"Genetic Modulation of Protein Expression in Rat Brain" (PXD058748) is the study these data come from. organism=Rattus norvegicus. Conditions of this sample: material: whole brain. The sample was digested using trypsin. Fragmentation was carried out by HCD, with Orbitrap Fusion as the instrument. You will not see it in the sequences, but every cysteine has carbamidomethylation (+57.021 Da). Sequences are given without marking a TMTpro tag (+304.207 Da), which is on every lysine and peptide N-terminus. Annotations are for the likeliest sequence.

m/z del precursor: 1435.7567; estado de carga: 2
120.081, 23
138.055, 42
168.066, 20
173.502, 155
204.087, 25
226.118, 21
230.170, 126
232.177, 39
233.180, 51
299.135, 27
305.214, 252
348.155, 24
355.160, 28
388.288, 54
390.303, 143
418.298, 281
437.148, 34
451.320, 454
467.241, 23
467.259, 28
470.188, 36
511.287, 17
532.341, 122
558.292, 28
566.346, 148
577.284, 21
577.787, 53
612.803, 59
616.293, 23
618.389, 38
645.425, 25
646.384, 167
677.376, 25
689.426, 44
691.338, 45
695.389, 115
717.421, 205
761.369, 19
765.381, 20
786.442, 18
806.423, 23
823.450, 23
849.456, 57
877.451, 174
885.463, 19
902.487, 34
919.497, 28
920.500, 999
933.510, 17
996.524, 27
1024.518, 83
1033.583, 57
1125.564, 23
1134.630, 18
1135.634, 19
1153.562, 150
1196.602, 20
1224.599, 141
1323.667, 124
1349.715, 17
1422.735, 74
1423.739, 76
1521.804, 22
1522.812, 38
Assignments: 451.320 = y1 +K, 566.346 = y2 +D, 695.389 = y3 +E, 823.450 = y4 +Q, 920.500 = y5 +P, 1033.583 = y6 +I, 1134.630 = y7 +T, 1349.715 = y9 +TN, 418.298 = b1 +I, 532.341 = b2 +N, 646.384 = b3 +N, 717.421 = b4 +A, 877.451 = b5 +C, 1024.518 = b6 +F, 1153.562 = b7 +E, 1224.599 = b8 +A, 1323.667 = b9 +V, 1422.735 = b10 +V, 1521.804 = b11 +V, 677.376 = y3-H2O, 806.423 = y4-NH3, 902.487 = y5-H2O, 390.303 = a1, 618.389 = a3, 689.426 = a4, 849.456 = a5, 996.524 = a6, 1125.564 = a7, 1196.602 = a8, 226.118 = int(PQ), 348.155 = int(FEA), 355.160 = int(PQE), 437.148 = int(CFE), 470.188 = int(PQED), 120.081 = imm F, 305.214 = whole tag, 1135.634 = y7 isotope, 1423.739 = b10 isotope, 1522.812 = b11 isotope
Proposed sequence: INNACFEAVVVTNTIPQEDK
Confidence: 99%
Modified residues: only the fixed ones | Theoretical neutral mass: 2869.5141 Da | Mass error: -5.3 ppm | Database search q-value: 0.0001 | Measured neutral mass: 2869.499 Da